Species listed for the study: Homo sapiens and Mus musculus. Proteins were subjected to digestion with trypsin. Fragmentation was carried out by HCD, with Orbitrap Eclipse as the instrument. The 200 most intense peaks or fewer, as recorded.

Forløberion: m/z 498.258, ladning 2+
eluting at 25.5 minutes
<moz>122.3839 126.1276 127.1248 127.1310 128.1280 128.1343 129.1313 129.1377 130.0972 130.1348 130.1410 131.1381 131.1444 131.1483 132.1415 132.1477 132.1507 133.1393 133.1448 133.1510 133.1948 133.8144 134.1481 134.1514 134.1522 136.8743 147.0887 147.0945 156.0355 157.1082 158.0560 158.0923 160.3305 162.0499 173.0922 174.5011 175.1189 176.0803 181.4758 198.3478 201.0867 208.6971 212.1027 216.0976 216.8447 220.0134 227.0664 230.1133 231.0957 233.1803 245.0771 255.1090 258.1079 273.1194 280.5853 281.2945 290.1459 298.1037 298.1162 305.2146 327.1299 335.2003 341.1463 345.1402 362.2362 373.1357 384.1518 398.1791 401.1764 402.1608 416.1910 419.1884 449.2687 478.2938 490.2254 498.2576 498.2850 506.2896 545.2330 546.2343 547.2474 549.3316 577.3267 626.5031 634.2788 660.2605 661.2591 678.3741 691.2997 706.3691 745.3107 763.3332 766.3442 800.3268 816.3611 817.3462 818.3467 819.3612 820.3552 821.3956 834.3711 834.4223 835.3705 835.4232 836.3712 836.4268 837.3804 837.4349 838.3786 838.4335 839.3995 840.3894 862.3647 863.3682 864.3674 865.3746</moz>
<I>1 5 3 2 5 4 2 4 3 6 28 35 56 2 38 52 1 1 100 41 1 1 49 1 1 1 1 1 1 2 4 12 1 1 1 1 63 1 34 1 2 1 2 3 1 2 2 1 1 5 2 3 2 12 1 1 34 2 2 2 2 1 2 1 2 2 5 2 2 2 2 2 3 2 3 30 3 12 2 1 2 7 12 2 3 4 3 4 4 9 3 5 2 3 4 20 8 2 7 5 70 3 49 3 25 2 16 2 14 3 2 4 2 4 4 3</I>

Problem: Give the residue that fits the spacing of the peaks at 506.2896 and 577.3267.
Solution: The interval measures 71.0371 and matches alanine (A), residue mass 71.0371.

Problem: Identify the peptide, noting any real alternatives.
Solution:
* (+304.21)-GSGAEDR - confident, 99%

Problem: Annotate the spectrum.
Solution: 175.1189 y1, 290.1459 y2, 419.1884 y3, 490.2254 y4, 547.2474 y5, 634.2788 y6, 362.2362 b1, 449.2687 b2, 506.2896 b3, 577.3267 b4, 706.3691 b5, 821.3956 b6, 157.1082 y1-H2O, 158.0923 y1-NH3, 273.1194 y2-NH3, 401.1764 y3-H2O, 402.1608 y3-NH3, 478.2938 a3, 549.3316 a4, 678.3741 a5, 498.2576 parent++, 173.0922 AE-CO internal, 201.0867 AE internal, 216.0976 SGA internal, 227.0664 ED-H2O internal, 245.0771 ED internal, 258.1079 GAE internal, 345.1402 SGAE internal, 373.1357 GAED internal, 305.2146 cleaved tag, 126.1276 tag reporter, 127.1248 tag reporter, 127.1310 tag reporter, 128.1280 tag reporter, 128.1343 tag reporter, 129.1313 tag reporter, 129.1377 tag reporter, 130.1348 tag reporter, 130.1410 tag reporter, 131.1381 tag reporter, 131.1444 tag reporter, 131.1483 tag reporter, 132.1415 tag reporter, 132.1477 tag reporter, 132.1507 tag reporter, 133.1393 tag reporter, 133.1448 tag reporter, 133.1510 tag reporter, 134.1481 tag reporter, 134.1514 tag reporter, 134.1522 tag reporter

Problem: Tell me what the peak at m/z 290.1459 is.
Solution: m/z 290.1459 is y2: the last 2 residues (DR), charge 1+.